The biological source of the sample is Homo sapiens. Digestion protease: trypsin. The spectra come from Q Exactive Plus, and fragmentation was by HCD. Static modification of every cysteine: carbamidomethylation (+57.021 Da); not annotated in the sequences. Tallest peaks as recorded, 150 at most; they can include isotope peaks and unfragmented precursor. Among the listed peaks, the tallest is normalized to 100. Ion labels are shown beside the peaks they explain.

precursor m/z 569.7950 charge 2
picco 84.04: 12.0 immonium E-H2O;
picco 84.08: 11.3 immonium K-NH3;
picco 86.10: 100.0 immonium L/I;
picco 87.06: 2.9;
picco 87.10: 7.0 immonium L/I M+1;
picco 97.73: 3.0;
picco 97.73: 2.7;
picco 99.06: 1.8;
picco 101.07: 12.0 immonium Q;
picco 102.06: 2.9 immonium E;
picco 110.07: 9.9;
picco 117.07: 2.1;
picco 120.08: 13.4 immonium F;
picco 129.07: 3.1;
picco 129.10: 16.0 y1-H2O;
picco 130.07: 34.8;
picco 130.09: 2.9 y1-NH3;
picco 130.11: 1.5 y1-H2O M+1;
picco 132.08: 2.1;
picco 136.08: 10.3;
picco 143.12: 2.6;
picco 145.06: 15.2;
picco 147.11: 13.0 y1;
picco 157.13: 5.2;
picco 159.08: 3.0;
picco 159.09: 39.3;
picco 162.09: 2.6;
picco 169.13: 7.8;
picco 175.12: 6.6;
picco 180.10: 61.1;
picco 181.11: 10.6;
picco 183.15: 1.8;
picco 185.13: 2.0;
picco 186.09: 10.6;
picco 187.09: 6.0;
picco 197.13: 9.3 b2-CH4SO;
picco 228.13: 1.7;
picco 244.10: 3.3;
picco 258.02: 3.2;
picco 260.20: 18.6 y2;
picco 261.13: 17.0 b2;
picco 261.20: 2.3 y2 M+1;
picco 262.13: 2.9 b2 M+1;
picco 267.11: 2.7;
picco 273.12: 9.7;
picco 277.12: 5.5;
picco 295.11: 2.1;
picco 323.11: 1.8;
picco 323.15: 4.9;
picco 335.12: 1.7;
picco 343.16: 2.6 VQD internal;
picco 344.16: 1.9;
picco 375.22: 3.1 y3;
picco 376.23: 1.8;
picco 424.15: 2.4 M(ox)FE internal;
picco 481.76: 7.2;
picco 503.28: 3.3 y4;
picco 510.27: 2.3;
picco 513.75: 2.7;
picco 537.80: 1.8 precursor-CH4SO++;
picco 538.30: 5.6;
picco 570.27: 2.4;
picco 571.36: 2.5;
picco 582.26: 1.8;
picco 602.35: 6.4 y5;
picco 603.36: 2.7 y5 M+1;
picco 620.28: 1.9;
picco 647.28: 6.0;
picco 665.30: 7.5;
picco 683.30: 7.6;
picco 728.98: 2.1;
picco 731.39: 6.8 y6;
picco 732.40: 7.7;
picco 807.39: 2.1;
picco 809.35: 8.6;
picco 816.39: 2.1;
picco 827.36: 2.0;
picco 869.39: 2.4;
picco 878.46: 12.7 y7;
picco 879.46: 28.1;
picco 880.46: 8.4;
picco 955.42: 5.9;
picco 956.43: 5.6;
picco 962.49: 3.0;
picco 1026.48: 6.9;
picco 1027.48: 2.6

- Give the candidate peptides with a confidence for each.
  {"IM(ox)FEVQDLK": "firm, 99%"}

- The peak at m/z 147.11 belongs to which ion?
  m/z 147.11 is assigned as y1, that is, the last residue (K), charge 1+.

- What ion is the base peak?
  At m/z 86.10 the ion is immonium L/I, which denotes the immonium ion of leucine or isoleucine.

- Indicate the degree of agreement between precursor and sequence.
  Theory gives m/z 569.7943; the error is then +1.3 ppm.